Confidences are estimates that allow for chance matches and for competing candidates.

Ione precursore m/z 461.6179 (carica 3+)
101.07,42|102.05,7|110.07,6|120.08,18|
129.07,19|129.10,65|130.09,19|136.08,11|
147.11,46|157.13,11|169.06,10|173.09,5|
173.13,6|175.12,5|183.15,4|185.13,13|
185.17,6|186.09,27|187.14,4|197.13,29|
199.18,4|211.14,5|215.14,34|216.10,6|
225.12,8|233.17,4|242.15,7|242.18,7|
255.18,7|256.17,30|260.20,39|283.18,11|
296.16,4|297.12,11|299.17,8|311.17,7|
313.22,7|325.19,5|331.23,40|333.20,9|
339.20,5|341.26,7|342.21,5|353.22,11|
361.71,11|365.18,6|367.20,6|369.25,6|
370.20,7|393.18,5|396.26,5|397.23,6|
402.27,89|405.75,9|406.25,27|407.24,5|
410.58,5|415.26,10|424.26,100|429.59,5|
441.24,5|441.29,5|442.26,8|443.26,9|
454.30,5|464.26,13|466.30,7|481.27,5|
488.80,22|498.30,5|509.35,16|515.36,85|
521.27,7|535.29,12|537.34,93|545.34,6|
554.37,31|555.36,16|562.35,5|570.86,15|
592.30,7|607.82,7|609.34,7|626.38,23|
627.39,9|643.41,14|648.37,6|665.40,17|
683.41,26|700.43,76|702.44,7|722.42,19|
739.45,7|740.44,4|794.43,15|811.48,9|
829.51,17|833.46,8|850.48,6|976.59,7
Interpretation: EIKALQGQLAALK - 99%
PTMs: none | Calculated mass: 1381.8293 Da | Share of listed intensity explained: 65% | Bonds covered: 8 of 12 | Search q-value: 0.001 | Observed mass: 1381.832 Da | Peptide ends: one end was not made by the enzyme | Order taken from the database: E1-I2, K3-Q6
Peak annotations:
147.11  y1
260.20  y2
331.23  y3
402.27  y4
515.36  y5
643.41  y6
700.43  y7
570.86  y11^2
683.41  b6
342.21  b6^2
129.10  y1-H2O
130.09  y1-NH3
242.18  y2-H2O
313.22  y3-H2O
626.38  y6-NH3
811.48  y8-NH3
225.12  b2-H2O
353.22  b3-H2O
424.26  b4-H2O
537.34  b5-H2O
665.40  b6-H2O
333.20  b6-H2O^2
722.42  b7-H2O
361.71  b7-H2O^2
850.48  b8-H2O
102.05  a1
215.14  a2
157.13  int. AL-CO
185.13  int. AL
186.09  int. QG
242.15  int. LQ
256.17  int. LAA
299.17  int. LQG
369.25  int. LAAL
370.20  int. ALQG
101.07  imm(Q)
627.39  y6-NH3+i

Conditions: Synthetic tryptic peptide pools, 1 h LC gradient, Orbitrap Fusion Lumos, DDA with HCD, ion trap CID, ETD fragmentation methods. Conditions of this sample: run type: standard; material: synthetic tryptic peptide pool. Method used for fragmentation: HCD. Source: synthetic peptides.